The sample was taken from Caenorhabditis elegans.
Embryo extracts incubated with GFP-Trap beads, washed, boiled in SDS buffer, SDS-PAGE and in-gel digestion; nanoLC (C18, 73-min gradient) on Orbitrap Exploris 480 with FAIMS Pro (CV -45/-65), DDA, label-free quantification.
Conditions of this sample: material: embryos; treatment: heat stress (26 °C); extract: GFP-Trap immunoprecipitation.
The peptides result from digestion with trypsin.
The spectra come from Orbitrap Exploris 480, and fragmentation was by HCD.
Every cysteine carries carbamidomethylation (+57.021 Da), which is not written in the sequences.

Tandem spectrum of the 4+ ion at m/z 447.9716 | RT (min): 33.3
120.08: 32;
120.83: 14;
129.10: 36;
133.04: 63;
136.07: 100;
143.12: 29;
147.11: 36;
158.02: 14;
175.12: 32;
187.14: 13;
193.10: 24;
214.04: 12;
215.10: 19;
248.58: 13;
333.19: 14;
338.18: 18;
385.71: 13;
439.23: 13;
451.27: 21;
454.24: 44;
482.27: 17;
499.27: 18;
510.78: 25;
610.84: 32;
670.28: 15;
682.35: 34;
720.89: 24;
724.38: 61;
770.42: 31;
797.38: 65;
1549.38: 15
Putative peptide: CSTGYSLLHSALSHQK - high
PTMs: only the fixed ones
Precursor mass error: -2.9 ppm
Intensity explained: 51%
Cleavages seen: 7 of 15
Protein: ANK_REP_REGION domain-containing protein (CELE_F22G12.4, O45398)
Measured neutral mass: 1787.857 Da
What each peak is:
ion	m/z
y1	147.11
y4	499.27
y7	770.42
y7²⁺	385.71
y8²⁺	454.24
y9²⁺	510.78
y11²⁺	610.84
y13²⁺	720.89
y1-H2O	129.10
y6-H2O²⁺	333.19
a1	133.04
SLLH internal	451.27
imm(Y)	136.07